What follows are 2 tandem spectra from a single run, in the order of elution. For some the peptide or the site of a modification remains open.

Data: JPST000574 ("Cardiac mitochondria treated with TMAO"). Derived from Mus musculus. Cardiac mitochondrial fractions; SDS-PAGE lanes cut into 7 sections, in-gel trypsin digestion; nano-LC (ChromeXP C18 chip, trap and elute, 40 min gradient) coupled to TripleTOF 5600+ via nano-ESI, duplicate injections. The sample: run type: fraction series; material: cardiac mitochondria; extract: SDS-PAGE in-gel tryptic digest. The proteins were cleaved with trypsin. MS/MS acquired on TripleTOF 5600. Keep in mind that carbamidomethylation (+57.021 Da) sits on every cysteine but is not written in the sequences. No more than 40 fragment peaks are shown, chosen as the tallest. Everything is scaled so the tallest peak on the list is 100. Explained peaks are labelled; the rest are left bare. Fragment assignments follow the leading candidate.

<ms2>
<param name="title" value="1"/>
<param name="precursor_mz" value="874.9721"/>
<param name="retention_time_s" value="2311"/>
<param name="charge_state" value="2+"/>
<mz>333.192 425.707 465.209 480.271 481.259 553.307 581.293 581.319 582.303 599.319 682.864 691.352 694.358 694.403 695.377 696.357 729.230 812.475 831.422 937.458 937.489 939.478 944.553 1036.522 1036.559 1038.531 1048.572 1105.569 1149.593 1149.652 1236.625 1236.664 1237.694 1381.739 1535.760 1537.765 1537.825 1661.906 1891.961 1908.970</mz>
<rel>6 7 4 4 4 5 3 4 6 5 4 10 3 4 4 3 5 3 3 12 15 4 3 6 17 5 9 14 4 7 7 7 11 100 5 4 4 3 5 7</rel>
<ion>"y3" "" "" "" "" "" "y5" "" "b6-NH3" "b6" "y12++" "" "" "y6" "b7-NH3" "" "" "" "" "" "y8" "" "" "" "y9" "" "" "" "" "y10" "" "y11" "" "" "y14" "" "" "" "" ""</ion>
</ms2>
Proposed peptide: VIGNQSLVNELTFSAR isolated at M+1 (confidence 0.90)
Theoretical neutral mass: 1746.9264 Da; Matched intensity: 24%; Bonds covered: 9 of 15

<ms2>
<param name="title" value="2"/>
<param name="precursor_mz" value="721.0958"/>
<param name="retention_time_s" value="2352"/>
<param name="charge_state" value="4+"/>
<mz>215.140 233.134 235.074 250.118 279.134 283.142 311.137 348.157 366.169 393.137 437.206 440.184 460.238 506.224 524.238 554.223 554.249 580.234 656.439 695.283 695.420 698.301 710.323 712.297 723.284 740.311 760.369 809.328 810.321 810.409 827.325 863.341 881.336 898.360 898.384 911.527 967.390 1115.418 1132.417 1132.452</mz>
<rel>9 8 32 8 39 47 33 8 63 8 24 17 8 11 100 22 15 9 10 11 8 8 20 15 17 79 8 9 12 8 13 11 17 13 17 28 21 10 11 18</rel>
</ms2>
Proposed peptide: not identified